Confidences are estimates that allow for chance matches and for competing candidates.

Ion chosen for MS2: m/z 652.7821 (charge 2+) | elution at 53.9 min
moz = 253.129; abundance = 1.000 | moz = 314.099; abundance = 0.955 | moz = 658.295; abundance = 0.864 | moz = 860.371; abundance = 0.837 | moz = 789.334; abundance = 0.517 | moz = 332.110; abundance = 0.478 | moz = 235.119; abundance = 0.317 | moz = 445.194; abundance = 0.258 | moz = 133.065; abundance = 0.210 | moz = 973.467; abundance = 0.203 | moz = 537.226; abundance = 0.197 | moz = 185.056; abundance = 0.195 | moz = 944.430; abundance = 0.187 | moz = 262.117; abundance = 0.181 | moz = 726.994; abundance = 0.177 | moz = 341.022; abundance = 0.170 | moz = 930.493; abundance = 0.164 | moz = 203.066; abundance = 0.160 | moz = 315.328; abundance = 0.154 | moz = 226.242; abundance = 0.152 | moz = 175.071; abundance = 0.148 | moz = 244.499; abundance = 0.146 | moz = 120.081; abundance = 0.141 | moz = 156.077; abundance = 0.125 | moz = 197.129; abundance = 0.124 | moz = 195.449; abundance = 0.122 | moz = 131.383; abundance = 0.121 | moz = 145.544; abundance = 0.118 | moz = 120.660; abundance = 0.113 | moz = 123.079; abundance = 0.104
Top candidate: DSEIAMGGYQPH
Probability correct: 0.99
Could also be: none close
Chemical formula: C55H81N15O20S; Monoisotopic mass: 1303.5503 Da; Error: -0.5 ppm; Neutral mass: 1303.550 Da
Peaks accounted for:
y1	156.077
a2	175.071
b2-H2O	185.056
b2	203.066
y2-H2O	235.119
y2	253.129
b3-H2O	314.099
b3	332.110
b4	445.194
y6	658.295
y7	789.334
y8	860.371
y9	973.467

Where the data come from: Source species: Arabidopsis thaliana. The sample: material: leaf; extract: anti-GFP immunoprecipitate, on-bead tryptic digest. The digesting enzyme was trypsin. Spectra were acquired on LTQ Orbitrap.